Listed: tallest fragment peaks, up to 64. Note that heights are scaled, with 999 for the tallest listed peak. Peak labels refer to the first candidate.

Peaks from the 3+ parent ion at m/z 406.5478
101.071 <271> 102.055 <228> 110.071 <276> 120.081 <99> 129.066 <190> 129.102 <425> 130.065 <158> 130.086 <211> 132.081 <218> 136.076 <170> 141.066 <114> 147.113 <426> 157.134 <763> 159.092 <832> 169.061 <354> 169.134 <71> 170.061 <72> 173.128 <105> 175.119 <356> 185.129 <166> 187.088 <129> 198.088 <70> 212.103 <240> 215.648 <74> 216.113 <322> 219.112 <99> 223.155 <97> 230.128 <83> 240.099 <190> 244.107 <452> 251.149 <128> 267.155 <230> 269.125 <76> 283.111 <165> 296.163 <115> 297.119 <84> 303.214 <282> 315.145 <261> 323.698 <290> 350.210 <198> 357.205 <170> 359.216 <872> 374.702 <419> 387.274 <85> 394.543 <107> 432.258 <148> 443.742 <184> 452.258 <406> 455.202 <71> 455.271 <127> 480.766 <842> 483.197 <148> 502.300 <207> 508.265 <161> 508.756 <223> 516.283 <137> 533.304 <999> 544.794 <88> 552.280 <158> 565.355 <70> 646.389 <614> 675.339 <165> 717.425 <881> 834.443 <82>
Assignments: 101.071: int(GA-CO); 102.055: a1; 129.066: int(GA); 157.134: int(AL-CO); 159.092: Imm-W; 169.061: b2-H2O; 175.119: y1; 185.129: int(AL); 216.113: int(GW-CO); 240.099: b3-H2O; 244.107: int(GW); 267.155: y4++; 297.119: b4-H2O; 303.214: y2; 315.145: int(AGW); 323.698: y5++; 350.210: y6-H2O++; 359.216: y6++; 432.258: y3; 443.742: y7-NH3++; 452.258: y7++; 480.766: y8++; 483.197: b5-H2O; 516.283: y9++; 533.304: y4; 544.794: y10++; 646.389: y5; 717.425: y6
What it could be:
#1 EGAGWALTEKR (prob. 0.99)
Modifications: none
Mass error: +1.3 ppm
Intensity explained: 66%
Cleavages seen: 10 of 10
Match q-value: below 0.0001
Observed mass: 1216.622 Da

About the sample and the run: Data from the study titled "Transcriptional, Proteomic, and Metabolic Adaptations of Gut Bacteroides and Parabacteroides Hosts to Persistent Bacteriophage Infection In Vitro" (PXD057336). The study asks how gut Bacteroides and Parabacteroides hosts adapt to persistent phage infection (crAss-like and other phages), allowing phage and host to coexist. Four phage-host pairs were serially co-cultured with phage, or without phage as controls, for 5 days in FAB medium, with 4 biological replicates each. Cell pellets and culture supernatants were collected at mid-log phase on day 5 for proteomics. Enzyme used for proteolysis: trypsin. Spectra from Orbitrap Exploris 480, fragmentation method HCD.